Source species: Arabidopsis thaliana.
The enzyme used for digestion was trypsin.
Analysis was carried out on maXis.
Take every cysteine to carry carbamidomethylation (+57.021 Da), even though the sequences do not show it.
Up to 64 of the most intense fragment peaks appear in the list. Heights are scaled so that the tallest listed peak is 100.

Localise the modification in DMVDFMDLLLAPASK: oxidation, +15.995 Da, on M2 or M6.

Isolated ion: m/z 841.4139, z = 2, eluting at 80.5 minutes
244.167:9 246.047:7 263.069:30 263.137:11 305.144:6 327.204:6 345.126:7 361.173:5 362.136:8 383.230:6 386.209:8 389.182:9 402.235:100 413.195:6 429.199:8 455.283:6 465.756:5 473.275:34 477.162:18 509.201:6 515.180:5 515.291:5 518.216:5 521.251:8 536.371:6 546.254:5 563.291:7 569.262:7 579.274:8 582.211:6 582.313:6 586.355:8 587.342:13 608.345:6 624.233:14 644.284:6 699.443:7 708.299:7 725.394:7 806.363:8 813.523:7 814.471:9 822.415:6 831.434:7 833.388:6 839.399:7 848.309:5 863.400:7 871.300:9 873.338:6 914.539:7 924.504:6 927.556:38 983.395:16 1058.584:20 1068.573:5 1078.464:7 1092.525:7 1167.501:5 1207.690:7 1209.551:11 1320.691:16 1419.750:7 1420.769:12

Judged by b2 at 263.069, b4 at 477.162 and y10 at 1058.584, the fit is to M2 and not to M6. Modified at M2: DM(+15.99)VDFMDLLLAPASK.

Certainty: 0.99
Marked peaks:
mz,ion
263.069,b2
362.136,b3
402.235,y4
455.283,DLLL internal
473.275,y5
477.162,b4
586.355,y6
624.233,b5
699.443,y7
927.556,y9
983.395,b8
1058.584,y10
1078.464,b9-H2O
1209.551,b10
1320.691,y12
1419.750,y13